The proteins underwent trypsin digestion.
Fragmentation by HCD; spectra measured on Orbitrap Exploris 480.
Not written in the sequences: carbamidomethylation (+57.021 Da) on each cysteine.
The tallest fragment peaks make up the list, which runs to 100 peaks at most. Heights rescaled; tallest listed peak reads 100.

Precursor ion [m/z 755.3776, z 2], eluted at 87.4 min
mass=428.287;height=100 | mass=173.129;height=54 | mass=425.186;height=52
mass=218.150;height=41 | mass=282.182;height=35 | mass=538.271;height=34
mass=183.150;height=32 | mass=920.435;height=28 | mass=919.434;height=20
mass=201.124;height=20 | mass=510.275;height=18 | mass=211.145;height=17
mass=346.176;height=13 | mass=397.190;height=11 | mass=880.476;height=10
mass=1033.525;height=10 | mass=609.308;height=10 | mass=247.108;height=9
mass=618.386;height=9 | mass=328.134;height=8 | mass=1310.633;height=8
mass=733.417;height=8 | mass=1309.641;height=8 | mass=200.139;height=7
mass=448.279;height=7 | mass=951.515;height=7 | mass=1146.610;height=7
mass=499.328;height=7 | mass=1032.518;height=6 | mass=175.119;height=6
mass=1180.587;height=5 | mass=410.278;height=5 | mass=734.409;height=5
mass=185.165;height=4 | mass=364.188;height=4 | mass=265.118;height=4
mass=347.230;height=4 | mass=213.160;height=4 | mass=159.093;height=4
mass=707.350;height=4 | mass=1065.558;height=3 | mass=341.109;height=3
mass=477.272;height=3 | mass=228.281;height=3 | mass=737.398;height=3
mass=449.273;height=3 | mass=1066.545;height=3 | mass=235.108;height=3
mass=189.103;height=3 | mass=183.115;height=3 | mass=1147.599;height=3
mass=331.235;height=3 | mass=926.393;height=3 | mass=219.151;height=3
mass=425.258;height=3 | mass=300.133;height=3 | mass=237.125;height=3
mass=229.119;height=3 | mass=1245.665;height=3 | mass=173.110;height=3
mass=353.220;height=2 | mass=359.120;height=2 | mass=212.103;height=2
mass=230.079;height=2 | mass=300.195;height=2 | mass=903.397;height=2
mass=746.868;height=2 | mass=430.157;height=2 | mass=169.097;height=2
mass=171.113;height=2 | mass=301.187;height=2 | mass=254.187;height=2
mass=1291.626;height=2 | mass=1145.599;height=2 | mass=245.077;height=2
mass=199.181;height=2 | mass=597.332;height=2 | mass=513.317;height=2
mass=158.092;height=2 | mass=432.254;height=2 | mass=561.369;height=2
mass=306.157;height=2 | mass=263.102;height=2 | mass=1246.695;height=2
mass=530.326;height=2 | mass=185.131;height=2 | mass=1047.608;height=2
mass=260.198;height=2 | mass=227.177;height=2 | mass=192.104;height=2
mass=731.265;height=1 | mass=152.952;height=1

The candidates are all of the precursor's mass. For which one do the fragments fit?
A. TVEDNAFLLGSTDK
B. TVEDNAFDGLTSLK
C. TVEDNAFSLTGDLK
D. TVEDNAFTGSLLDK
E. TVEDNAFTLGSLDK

Select B (TVEDNAFDGLTSLK). The counts of b and y ions that match are 7 for A, 12 for B, 9 for C, 7 for D and 7 for E.

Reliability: 99%
Peak assignments:
173.129 → a(2)
183.115 → b(2)-H2O
201.124 → b(2)
260.198 → y(2)
347.230 → y(3)
448.279 → y(4)
561.369 → y(5)
618.386 → y(6)
733.417 → y(7)
746.868 → precursor-NH3²⁺
880.476 → y(8)
951.515 → y(9)
1065.558 → y(10)
1180.587 → y(11)
1291.626 → y(12)-H2O
1309.641 → y(12)